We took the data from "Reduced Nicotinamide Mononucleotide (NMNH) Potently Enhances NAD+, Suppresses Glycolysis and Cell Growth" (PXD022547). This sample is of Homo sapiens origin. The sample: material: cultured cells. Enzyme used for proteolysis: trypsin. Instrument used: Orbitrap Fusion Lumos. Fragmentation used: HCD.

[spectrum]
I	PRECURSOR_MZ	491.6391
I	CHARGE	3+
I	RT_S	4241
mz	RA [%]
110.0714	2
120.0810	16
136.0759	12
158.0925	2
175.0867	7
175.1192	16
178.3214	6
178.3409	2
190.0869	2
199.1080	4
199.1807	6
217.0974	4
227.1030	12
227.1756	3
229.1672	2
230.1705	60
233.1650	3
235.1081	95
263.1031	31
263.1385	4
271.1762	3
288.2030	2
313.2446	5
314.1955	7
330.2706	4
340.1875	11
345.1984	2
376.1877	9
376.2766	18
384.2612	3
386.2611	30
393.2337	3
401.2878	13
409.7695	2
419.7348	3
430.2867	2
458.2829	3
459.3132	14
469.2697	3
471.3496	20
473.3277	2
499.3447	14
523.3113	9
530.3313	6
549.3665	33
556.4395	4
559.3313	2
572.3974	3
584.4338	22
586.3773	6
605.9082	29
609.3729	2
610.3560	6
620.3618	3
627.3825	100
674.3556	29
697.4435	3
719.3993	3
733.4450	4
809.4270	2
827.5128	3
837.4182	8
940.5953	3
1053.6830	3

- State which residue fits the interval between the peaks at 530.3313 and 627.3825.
  The two peaks differ by 97.0512; this matches proline (P), residue mass 97.0528.

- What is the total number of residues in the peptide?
  10 residues.

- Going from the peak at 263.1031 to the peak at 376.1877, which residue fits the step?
  The gap equals 113.0846 and corresponds to leucine or isoleucine (L/I), which has a residue mass of 113.0841.

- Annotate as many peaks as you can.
  y1 +R 175.1192, y2 +L 288.2030, y3 +L 401.2878, y4 +E 530.3313, y5 +P 627.3825, y5^2 314.1955, y7^2 +LK[TMT6plex] 549.3665, y8^2 +L 605.9082, b2 +DF 263.1031, b3 +L 376.1877, y1-17 158.0925, y2-17 271.1762, y3-17 384.2612, y5-18 609.3729, y5-17 610.3560, a2 235.1081, int(PE-28) 199.1080, int(LL-28) 199.1807, int(PE) 227.1030, int(LL) 227.1756, int(PEL) 340.1875, int(LK[TMT6plex]) 471.3496, int(LLK[TMT6plex]) 584.4338, int(LK[TMT6plex]PE) 697.4435, immonium F 120.0810, whole tag 230.1705

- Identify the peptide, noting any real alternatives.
  DFLLK[TMT6plex]PELLR (confidence 0.99)

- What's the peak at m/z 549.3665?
  Identity of m/z 549.3665: y7^2 - the last 7 residues (LKPELLR), charge 2+.

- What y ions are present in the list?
  y1, y2, y3, y4, y5, y7 and y8.